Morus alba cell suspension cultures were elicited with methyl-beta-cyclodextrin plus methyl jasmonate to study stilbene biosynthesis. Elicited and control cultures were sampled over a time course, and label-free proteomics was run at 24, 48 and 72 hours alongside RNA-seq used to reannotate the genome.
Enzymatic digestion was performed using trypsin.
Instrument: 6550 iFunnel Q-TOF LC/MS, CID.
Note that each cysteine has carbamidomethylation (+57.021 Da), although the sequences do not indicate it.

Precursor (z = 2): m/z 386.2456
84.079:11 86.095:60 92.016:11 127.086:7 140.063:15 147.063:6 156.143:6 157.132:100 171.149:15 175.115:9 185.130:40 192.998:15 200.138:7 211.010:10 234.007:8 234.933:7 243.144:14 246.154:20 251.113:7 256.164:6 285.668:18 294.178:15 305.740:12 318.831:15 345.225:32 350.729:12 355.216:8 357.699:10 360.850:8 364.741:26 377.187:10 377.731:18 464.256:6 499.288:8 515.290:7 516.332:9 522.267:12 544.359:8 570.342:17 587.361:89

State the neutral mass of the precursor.
770.477 Da, calculated as (m/z − 1.00728) × 2.

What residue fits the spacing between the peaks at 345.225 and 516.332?
Observed 171.107, residue mass 171.101, matched to lysine (K) with carbamylation.

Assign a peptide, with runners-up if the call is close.
AIAK[Carbamyl]VAR
Confidence: highly likely
Other contenders: none

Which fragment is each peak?
86.095 is Imm-L/I | 157.132 is a2 | 185.130 is b2 | 243.144 is int. AK[Carbamyl] | 246.154 is y2 | 256.164 is b3 | 285.668 is y5-NH3^2 | 345.225 is y3 | 350.729 is y6^2 | 377.731 is precursor-NH3^2 | 516.332 is y4 | 570.342 is y5-NH3 | 587.361 is y5

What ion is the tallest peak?
m/z 157.132: a2, the first 2 residues (AI), charge 1+, minus CO.

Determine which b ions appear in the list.
b2 and b3.

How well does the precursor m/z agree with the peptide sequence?
The calculated m/z comes out at 386.2454, for an error of +0.5 ppm.